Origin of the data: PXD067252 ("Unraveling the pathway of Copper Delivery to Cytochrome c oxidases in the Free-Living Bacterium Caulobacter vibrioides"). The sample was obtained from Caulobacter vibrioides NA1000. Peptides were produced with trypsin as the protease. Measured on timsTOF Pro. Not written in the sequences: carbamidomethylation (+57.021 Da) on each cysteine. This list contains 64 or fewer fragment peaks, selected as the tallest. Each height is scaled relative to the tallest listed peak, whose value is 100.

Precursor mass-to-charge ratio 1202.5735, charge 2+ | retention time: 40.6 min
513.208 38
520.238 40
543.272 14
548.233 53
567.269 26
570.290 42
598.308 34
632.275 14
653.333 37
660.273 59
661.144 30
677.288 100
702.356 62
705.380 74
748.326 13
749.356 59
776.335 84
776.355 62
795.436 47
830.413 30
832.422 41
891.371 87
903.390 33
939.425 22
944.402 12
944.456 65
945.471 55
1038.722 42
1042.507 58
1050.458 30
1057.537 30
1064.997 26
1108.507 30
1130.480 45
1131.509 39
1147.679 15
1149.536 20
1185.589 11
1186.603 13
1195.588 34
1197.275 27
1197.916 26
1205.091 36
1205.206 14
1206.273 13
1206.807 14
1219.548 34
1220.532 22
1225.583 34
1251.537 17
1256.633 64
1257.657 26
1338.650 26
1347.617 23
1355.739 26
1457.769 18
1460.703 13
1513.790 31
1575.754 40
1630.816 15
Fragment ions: b6 at 677.288 | b8 at 891.371 | y8 at 944.456 | y11 at 1256.633 | y6 at 702.356 | b7 at 776.355 | b5 at 548.233 | b11-H2O at 1130.480 | y5-NH3 at 570.290 | a5 at 520.238 | b12 at 1219.548 | y14 at 1513.790 | y7 at 830.413 | y9 at 1057.537 | y12-NH3 at 1338.650 | b13 at 1347.617 | b14 at 1460.703 | y10 at 1185.589
Candidate sequences:
1. N(deam)FDGLEVDGTVAQINQDGQLNR [good, 85%]
Mods: deamidation on N1
Elemental formula: C100H158N30O39
Monoisotopic mass: 2403.1302 Da
Mass error: +0.9 ppm
Matched intensity: 38%
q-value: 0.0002
Source protein: TonB-dependent outer membrane receptor ChvT (chvT, A0A0H3CCA6)
Location: 179-200
Organism: Caulobacter vibrioides
Neutral mass: 2403.132 Da